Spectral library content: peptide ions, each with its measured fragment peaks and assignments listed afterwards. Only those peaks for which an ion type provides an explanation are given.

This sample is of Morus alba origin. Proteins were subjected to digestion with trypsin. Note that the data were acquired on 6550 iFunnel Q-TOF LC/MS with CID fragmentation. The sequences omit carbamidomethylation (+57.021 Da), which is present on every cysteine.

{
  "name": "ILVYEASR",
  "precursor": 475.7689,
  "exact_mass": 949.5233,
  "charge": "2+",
  "mz": [72.080, 86.095, 136.075, 199.180, 227.174, 262.149, 313.144, 362.688, 462.225, 625.294, 724.360, 837.441],
  "i": [26, 97, 10, 69, 70, 5, 14, 22, 16, 52, 100, 12],
  "ion": ["immonium V", "immonium L/I", "immonium Y", "a2", "b2", "y2", "y5(2+)", "y6(2+)", "y4", "y5", "y6", "y7"]
}
Chance of being right: 98%